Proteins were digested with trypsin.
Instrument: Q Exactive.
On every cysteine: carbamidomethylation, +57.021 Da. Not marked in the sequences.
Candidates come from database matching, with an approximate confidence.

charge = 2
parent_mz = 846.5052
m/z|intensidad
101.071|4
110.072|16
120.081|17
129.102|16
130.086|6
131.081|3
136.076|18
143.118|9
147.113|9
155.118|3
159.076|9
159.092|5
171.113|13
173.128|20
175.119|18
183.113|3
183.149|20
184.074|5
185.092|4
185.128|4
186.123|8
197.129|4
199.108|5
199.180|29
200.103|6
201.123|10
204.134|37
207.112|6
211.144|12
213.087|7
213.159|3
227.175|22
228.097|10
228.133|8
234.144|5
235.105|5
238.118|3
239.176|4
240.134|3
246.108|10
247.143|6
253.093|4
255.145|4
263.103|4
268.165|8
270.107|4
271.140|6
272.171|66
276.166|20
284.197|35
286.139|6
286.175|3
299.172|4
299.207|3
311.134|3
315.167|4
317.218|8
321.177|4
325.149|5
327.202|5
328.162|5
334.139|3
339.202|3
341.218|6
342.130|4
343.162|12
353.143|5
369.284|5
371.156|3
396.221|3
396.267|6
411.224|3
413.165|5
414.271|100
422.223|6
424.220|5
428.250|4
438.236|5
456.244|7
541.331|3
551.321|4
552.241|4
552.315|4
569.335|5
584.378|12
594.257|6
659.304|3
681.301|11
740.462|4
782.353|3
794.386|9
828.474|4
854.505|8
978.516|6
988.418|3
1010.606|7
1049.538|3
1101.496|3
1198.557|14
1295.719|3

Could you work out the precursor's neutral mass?
1690.996 Da = 2 × (m/z − 1.00728).

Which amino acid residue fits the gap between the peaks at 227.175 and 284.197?
Here the gap is 57.022, a match for glycine (G) with its residue mass of 57.021.

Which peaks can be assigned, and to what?
- y1 +K, 147.113
- y2 +G, 204.134
- y3 +I, 317.218
- y4 +P, 414.271
- y6 +GI, 584.378
- y8 +GV, 740.462
- y9 +N, 854.505
- y11 +GV, 1010.606
- y14 +GDL, 1295.719
- b2 +IL, 227.175
- b3 +G, 284.197
- b6 +LGD, 569.335
- y1-H2O, 129.102
- y1-NH3, 130.086
- y2-H2O, 186.123
- y3-H2O, 299.207
- b6-H2O, 551.321
- a2, 199.180
- a6, 541.331
- GLG internal, 228.133
- GIP internal, 268.165
- GVN internal, 271.140
- LGD internal, 286.139
- GVGI internal, 327.202
- GVNG internal, 328.162
- LGLG internal, 341.218
- GLGD internal, 343.162

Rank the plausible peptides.
ILGLGDLGVNGVGIPIGK
Chance of being right: 99%
Alternatives: n/a

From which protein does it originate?
NADP-dependent malic enzyme (NCU03651, V5IL35), residues 404 to 421.

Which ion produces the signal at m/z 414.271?
It is y4 at m/z 414.271: the last 4 residues (PIGK), charge 1+.